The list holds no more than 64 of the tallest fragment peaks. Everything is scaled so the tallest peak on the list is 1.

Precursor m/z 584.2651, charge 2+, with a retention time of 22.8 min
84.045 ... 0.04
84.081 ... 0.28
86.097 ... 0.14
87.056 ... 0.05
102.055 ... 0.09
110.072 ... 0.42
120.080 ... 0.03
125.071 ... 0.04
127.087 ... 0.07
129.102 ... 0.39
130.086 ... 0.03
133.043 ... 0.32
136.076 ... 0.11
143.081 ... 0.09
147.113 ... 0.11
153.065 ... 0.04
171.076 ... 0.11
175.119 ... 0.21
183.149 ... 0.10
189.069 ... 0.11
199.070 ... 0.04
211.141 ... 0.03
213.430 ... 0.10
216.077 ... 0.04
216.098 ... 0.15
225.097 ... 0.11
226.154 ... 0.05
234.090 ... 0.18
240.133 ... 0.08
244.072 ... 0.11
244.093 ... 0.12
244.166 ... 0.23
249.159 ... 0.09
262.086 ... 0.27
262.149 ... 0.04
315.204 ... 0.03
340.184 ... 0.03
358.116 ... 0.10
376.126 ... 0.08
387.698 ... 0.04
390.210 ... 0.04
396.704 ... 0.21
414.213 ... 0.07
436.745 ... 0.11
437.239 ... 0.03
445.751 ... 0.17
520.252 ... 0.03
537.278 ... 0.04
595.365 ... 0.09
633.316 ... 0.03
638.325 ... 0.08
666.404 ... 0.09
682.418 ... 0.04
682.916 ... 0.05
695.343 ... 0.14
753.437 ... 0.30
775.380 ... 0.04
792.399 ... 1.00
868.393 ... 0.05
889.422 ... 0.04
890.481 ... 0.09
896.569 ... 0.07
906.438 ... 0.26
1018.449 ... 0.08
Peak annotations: y1 +R at 175.119 | y2 +S at 262.149 | y3 +Q at 390.210 | y4 +F at 537.278 | y5 +T at 638.325 | y6 +G at 695.343 | y7 +P at 792.399 | y7²⁺ at 396.704 | y8 +N at 906.438 | b2 +C[Carbamidomethyl]T at 262.086 | b3 +N at 376.126 | y4-NH3 at 520.252 | y7-NH3 at 775.380 | y7-H2O²⁺ at 387.698 | y8-NH3 at 889.422 | b2-H2O at 244.072 | b3-H2O at 358.116 | a1 at 133.043 | a2 at 234.090 | int. TN at 216.098 | Imm-Q-NH3 at 84.045 | Imm-N at 87.056 | Imm-F at 120.080
Peptide candidates:
* C[Carbamidomethyl]TNPGTFQSR (prob. 99%)
PTMs: carbamidomethylation on C1; Formula: C47H74N16O17S; Theoretical neutral mass: 1166.5139 Da; Explained intensity: 45%; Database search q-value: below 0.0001; Residues whose order the peaks leave open: C1-T2

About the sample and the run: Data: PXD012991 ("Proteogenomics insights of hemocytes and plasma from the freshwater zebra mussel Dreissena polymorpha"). Taxon: Dreissena polymorpha. Digested with trypsin. Measurements were performed with Q Exactive as the instrument.